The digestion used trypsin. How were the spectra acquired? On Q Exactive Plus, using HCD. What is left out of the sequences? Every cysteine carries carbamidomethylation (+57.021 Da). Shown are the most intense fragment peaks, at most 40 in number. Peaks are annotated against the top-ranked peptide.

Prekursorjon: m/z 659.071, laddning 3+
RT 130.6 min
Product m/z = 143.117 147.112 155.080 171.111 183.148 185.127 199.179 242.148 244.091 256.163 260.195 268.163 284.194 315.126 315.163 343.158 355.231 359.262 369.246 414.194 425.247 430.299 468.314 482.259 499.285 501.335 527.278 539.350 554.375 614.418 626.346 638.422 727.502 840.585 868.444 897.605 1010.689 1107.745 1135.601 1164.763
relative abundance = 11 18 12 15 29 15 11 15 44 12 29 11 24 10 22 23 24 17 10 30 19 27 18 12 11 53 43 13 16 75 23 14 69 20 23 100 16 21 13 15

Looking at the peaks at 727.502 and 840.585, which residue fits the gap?
The distance between the peaks is 113.083, which fits the residue mass of leucine or isoleucine (L/I), 113.084.

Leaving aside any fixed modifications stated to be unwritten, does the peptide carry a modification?
No, there is none to report.

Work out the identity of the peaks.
{"y1+": 147.112, "y2+": 260.195, "y3+": 359.262, "y4+": 430.299, "y5+": 501.335, "y6+": 614.418, "y7+": 727.502, "y8+": 840.585, "y9+": 897.605, "y10+": 1010.689, "y11+": 1107.745, "y11++": 554.375, "y12+": 1164.763, "b3+": 244.091, "b4+": 343.158, "b5+": 414.194, "b6+": 527.278, "b7+": 626.346, "b11+": 868.444, "b14+": 1135.601, "a4+": 315.163, "a6+": 499.285, "internal VA-CO": 143.117, "internal GP": 155.080, "internal VA": 171.111, "internal AL": 185.127, "internal AAV": 242.148, "internal LAA": 256.163, "internal GPI": 268.163, "internal VAL": 284.194, "internal LAAV": 355.231, "internal LLAA": 369.246}

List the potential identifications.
{"AGDVALVGGAGPIGLLLAAVLK": 0.99}

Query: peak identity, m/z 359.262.
Identity of m/z 359.262: y3+ - the last 3 residues (VLK), charge 1+.

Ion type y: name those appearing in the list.
y1, y2, y3, y4, y5, y6, y7, y8, y9, y10, y11 and y12.

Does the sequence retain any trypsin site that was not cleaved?
It has none.